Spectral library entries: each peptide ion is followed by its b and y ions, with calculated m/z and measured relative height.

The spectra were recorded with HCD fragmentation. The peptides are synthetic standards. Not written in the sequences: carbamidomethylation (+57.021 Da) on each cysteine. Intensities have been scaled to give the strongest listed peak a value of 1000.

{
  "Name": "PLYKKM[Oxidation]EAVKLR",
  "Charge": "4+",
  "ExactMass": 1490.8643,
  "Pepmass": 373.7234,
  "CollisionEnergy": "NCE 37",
  "ions": [[175.119, 770, "y1"], [208.653, 30, "y3++"], [211.144, 210, "b2"], [258.187, 30, "y4++"], [288.203, 1000, "y2"], [293.705, 70, "y5++"], [358.227, 30, "y6++"], [374.207, 30, "b3"], [416.298, 950, "y3"], [431.744, 60, "y7++"], [495.792, 130, "y8++"], [515.366, 370, "y4"], [559.839, 110, "y9++"], [586.404, 430, "y5"], [641.371, 50, "y10++"], [715.446, 390, "y6"], [862.482, 130, "y7"], [990.576, 50, "y8"]]
}

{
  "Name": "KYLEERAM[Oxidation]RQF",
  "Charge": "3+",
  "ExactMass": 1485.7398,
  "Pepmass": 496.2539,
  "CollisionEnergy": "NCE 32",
  "ions": [[166.086, 16, "y1"], [292.166, 32, "b2"], [412.713, 48, "y6++"], [445.740, 79, "b7++"], [450.246, 32, "y3"], [477.235, 190, "y7++"], [541.756, 143, "y8++"], [598.298, 730, "y9++"], [679.830, 1000, "y10++"]]
}

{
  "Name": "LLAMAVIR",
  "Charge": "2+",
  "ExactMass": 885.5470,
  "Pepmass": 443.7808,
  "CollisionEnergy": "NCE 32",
  "ions": [[175.119, 100, "y1"], [227.175, 220, "b2"], [288.203, 30, "y2"], [298.213, 50, "b3"], [387.271, 50, "y3"], [458.309, 180, "y4"], [589.349, 230, "y5"], [660.386, 1000, "y6"], [773.470, 160, "y7"]]
}

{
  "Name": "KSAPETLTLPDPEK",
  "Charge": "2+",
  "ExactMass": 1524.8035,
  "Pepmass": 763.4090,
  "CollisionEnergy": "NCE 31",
  "ions": [[147.113, 149, "y1"], [216.134, 64, "b2"], [276.155, 64, "y2"], [287.171, 170, "b3"], [373.208, 1000, "y3"], [488.235, 21, "y4"], [513.267, 43, "b5"], [585.288, 404, "y5"], [614.314, 21, "b6"], [620.327, 128, "y11++"], [655.846, 64, "y12++"], [698.372, 85, "y6"], [727.398, 85, "b7"], [799.420, 149, "y7"], [828.446, 64, "b8"], [912.504, 64, "y8"], [941.530, 192, "b9"], [1013.551, 85, "y9"], [1142.594, 43, "y10"], [1153.610, 340, "b11"], [1239.647, 362, "y11"], [1310.684, 85, "y12"], [1379.705, 64, "b13"], [1397.716, 128, "y13"]]
}

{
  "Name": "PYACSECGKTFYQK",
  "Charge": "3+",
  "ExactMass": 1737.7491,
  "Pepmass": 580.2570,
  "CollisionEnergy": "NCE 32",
  "ions": [[147.113, 320, "y1"], [261.123, 440, "b2"], [275.171, 140, "y2"], [332.160, 200, "b3"], [438.235, 160, "y3"], [492.191, 120, "b4"], [516.253, 140, "y8++"], [577.734, 50, "b10++"], [579.223, 50, "b5"], [585.303, 120, "y4"], [624.290, 200, "y10++"], [651.268, 60, "b11++"], [686.351, 280, "y5"], [704.305, 500, "y11++"], [732.800, 30, "b12++"], [739.824, 1000, "y12++"], [814.446, 60, "y6"], [821.355, 640, "y13++"], [871.467, 210, "y7"], [925.318, 30, "b8"], [1031.498, 220, "y8"], [1053.413, 30, "b9"], [1160.541, 100, "y9"], [1247.573, 210, "y10"], [1407.603, 40, "y11"]]
}

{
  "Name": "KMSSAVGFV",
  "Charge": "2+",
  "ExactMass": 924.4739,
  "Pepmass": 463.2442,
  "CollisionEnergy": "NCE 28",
  "ions": [[118.086, 570, "y1"], [260.143, 20, "b2"], [265.155, 250, "y2"], [302.660, 30, "b6++"], [322.176, 50, "y3"], [331.171, 40, "b7++"], [347.175, 20, "b3"], [421.245, 10, "y4"], [505.244, 210, "b5"], [604.312, 250, "b6"], [661.334, 1000, "b7"], [808.402, 450, "b8"]]
}

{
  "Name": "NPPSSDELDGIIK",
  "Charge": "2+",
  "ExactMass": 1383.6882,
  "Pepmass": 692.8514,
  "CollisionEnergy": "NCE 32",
  "ions": [[147.113, 220, "y1"], [212.103, 210, "b2"], [260.197, 230, "y2"], [309.156, 80, "b3"], [373.281, 20, "y3"], [430.302, 300, "y4"], [545.329, 100, "y5"], [587.304, 450, "y11++"], [635.830, 1000, "y12++"], [658.413, 110, "y6"], [727.289, 20, "b7"], [787.456, 120, "y7"], [902.483, 160, "y8"], [989.515, 190, "y9"], [1076.547, 300, "y10"], [1125.506, 20, "b11"], [1173.600, 780, "y11"], [1270.652, 10, "y12"]]
}

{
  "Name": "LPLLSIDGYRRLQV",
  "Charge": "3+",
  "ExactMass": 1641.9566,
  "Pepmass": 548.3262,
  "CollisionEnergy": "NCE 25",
  "ions": [[211.144, 303, "b2"], [324.228, 121, "b3"], [437.312, 61, "b4"], [446.262, 212, "y7++"], [560.317, 61, "y9++"], [603.833, 485, "y10++"], [660.375, 697, "y11++"], [716.917, 1000, "y12++"], [765.444, 636, "y13++"]]
}

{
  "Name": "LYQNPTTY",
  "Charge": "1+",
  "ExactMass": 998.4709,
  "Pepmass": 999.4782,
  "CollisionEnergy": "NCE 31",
  "ions": [[182.081, 60, "y1"], [277.155, 220, "b2"], [283.129, 400, "y2"], [384.177, 70, "y3"], [405.213, 340, "b3"], [481.229, 1000, "y4"], [519.256, 220, "b4"], [595.272, 130, "y5"], [818.404, 40, "b7"]]
}

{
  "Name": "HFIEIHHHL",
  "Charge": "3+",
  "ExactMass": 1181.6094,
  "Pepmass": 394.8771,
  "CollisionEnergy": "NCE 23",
  "ions": [[132.102, 310, "y1"], [269.161, 360, "y2"], [272.143, 450, "y4++"], [285.135, 460, "b2"], [328.685, 670, "y5++"], [389.206, 380, "b6++"], [393.206, 110, "y6++"], [398.219, 240, "b3"], [406.220, 540, "y3"], [449.748, 270, "y7++"], [457.735, 510, "b7++"], [523.283, 590, "y8++"], [526.265, 770, "b8++"], [527.261, 1000, "b4"], [543.279, 390, "y4"], [640.345, 390, "b5"], [656.363, 120, "y5"], [777.404, 370, "b6"], [785.405, 230, "y6"], [914.463, 290, "b7"]]
}

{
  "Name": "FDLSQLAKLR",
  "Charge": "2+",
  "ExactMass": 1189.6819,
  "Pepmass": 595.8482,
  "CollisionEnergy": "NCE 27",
  "ions": [[175.119, 105, "y1"], [263.103, 316, "b2"], [288.203, 105, "y2"], [376.187, 105, "b3"], [408.259, 211, "y7++"], [416.298, 158, "y3"], [463.219, 53, "b4"], [464.801, 1000, "y8++"], [487.335, 316, "y4"], [522.314, 263, "y9++"], [591.277, 53, "b5"], [600.419, 316, "y5"], [728.478, 211, "y6"], [815.510, 368, "y7"], [928.594, 105, "y8"]]
}

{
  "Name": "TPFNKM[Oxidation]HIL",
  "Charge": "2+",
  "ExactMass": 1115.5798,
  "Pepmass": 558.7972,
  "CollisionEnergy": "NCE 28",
  "ions": [[199.108, 160, "b2"], [245.186, 140, "y2"], [346.176, 70, "b3"], [382.245, 50, "y3"], [436.708, 330, "b7++"], [459.747, 170, "y7++"], [493.250, 1000, "b8++"], [508.273, 600, "y8++"], [529.280, 50, "y4"], [588.314, 30, "b5"], [657.375, 60, "y5"], [735.349, 20, "b6"], [771.418, 150, "y6"], [872.408, 210, "b7"], [918.487, 200, "y7"], [1015.539, 20, "y8"]]
}